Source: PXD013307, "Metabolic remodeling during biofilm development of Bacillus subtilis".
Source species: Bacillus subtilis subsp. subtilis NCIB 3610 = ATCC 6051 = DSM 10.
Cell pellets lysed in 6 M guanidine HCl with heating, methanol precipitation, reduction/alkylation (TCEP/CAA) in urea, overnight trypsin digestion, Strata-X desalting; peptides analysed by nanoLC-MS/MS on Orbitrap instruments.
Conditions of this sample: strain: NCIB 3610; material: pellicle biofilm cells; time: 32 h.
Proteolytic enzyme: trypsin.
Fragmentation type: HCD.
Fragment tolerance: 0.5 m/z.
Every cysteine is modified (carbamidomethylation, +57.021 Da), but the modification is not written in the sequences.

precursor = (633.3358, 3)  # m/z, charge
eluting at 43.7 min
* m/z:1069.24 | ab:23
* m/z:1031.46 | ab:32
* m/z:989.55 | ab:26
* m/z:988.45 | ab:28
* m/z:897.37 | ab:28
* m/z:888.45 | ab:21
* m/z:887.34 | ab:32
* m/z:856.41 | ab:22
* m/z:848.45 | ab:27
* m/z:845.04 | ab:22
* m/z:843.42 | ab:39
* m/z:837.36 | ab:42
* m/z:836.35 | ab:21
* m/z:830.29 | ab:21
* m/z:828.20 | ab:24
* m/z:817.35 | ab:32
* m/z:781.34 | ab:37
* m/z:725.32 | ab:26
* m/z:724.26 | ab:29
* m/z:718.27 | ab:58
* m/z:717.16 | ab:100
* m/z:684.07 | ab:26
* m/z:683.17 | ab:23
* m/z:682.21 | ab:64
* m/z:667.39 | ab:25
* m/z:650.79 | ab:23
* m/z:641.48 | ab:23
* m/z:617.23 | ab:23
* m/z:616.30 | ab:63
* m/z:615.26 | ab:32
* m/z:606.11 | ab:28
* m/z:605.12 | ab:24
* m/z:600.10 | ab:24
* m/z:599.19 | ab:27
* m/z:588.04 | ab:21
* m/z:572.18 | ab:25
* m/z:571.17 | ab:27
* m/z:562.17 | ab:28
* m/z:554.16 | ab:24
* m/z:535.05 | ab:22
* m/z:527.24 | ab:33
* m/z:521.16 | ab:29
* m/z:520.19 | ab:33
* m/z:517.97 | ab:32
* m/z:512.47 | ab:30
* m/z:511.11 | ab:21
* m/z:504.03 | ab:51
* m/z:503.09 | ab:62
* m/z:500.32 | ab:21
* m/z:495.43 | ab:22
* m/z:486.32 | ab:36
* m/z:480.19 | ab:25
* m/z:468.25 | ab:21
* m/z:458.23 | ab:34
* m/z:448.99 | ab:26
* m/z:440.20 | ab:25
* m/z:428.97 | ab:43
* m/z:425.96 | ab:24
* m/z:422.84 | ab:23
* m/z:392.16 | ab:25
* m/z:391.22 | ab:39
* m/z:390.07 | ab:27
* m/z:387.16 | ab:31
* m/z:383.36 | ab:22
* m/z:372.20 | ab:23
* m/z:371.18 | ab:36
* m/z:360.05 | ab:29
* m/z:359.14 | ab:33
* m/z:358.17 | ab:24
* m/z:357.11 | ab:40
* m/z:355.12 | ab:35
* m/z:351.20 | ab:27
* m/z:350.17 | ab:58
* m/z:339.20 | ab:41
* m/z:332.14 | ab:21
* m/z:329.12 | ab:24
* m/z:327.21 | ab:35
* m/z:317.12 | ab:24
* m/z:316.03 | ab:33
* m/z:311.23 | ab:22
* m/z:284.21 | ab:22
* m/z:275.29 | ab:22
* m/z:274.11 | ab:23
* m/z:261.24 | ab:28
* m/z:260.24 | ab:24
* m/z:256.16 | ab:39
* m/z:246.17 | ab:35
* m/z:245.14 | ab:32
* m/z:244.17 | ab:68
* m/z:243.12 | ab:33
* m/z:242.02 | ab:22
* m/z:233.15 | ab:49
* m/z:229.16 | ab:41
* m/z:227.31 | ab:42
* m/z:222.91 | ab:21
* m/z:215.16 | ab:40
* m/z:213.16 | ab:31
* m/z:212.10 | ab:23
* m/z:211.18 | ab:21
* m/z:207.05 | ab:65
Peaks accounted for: y6 at 717.16, b2 at 244.17, b5 at 682.21, y5 at 616.30, y4 at 503.09, y6 isotope at 718.27, b3 or b6 2+ at 391.22, b6 at 781.34, y8 at 887.34, y9 at 988.45, b4 at 554.16, y2 at 260.24, y14 2+ at 828.20, y5 isotope at 617.23, b5 isotope at 683.17, y8 isotope at 888.45, y7 at 830.29
Proposed sequence: KDFYQVETGITLNEIK, firm
PTMs: none
Elemental formula: C86H136N20O28
Theoretical neutral mass: 1896.9833 Da
Precursor error: +1.2 ppm
Explained intensity: 23%
Cleavages seen: 11 of 15
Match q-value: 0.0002
From protein: 2-isopropylmalate synthase (leuA, P94565)
Location: 251-266
Taxon: Bacillus subtilis
Precursor neutral mass: 1896.986 Da
Order not shown by the fragments: K1-D2, F3-Y4, N13-E14, I15-K16